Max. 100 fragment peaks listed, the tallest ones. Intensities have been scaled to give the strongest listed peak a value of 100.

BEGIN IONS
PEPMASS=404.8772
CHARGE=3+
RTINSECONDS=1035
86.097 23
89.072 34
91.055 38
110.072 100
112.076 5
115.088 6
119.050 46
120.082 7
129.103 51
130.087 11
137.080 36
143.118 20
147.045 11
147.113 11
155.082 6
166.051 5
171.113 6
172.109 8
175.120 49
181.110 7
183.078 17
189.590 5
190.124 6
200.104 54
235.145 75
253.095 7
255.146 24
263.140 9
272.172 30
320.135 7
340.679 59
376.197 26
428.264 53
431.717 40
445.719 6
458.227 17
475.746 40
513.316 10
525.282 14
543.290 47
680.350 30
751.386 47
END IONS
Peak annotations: 175.120 (y1 +R); 272.172 (y2 +P); 428.264 (y3 +K[Formyl]); 543.290 (y4 +D); 680.350 (y5 +H); 340.679 (y5^2); 751.386 (y6 +A); 376.197 (y6^2); 475.746 (y8^2 +AQ); 525.282 (y9^2 +V); 263.140 (b2 +YV); 255.146 (y2-NH3); 431.717 (y7-NH3^2); 235.145 (a2); 143.118 (VA-CO internal); 171.113 (VA internal); 172.109 (AQ-CO internal); 200.104 (AQ internal); 253.095 (HD internal); 110.072 (imm. H)
Candidates, best first:
1. YVAQAHDK[Formyl]PR, 90%
Chemical formula: C53H81N17O16
Theoretical neutral mass: 1211.6047 Da
Precursor error: +4.2 ppm
Bond coverage: 8 of 9
Protein match: Heat shock protein 75 kDa, mitochondrial (TRAP1, Q12931)
Protein positions: 317-326
Taxon: Homo sapiens
Neutral mass: 1211.610 Da

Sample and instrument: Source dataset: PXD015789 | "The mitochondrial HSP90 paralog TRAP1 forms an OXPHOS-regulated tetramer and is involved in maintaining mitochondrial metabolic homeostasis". organism=Homo sapiens. Recorded for this sample: strain: HEK293T; material: mitochondrial lysate pull-down; treatment: bait: TRAP1 E115A/R402A (low ATPase). Digestion enzyme: trypsin. Spectra from Q Exactive, fragmentation method HCD.